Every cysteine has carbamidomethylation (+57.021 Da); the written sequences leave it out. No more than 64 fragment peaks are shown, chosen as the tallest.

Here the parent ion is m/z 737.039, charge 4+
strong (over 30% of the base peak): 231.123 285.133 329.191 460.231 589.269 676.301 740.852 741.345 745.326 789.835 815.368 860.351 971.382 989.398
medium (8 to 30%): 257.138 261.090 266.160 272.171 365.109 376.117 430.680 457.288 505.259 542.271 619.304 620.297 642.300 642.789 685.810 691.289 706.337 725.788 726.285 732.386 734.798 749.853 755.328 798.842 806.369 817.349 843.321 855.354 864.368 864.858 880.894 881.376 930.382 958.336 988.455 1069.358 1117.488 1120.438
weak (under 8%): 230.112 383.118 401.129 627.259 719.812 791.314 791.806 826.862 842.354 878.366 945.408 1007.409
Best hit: KHFESTGRAS(+79.97)AEGASMMEDS(+79.97)SEMGPR
Chance of being right: 0.55
Competing matches: KHFES(+79.97)TGRASAEGASMMEDS(+79.97)SEMGPR 0.30; KHFEST(+79.97)GRASAEGASMMEDS(+79.97)SEMGPR 0.10
The peaks do not settle the modification site.
Annotation for the leading candidate:
257.138 → HF-CO internal
261.090 → ME internal
266.160 → b(2)
272.171 → y(2)
285.133 → HF internal
329.191 → y(3)
376.117 → MED internal
430.680 → y(8)-H3PO4++
460.231 → y(4)
542.271 → b(4)
589.269 → y(5)
642.300 → b(12)-H3PO4++
676.301 → y(6)
691.289 → b(12)++
706.337 → b(14)-H3PO4++
719.812 → b(13)++
745.326 → y(7)-H3PO4
749.853 → b(15)-H3PO4++
755.328 → b(14)++
789.835 → b(15)-H2O++
798.842 → b(15)++
815.368 → b(16)-H3PO4++
843.321 → y(7)
855.354 → b(16)-H2O++
860.351 → y(8)-H3PO4
864.368 → b(16)++
864.858 → b(16)++ isotope
880.894 → b(17)-H3PO4++
945.408 → b(18)-H3PO4++
958.336 → y(8)
989.398 → y(9)-H3PO4
1069.358 → y(9)-H2O
1120.438 → y(10)-H3PO4

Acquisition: Sample: Xenopus tropicalis. Embryos lysed in RIPA buffer with protease and phosphatase inhibitors, soluble fraction kept, Bradford quantification; peptides split into enriched and flow-through fractions; LC-MS/MS on Orbitrap. Conditions of this sample: material: whole embryo lysate, soluble fraction; genotype: mink1 crispant; treatment: Cas9 with mink1 sgRNA injection; time: stage 10. Recorded on LTQ Orbitrap Elite.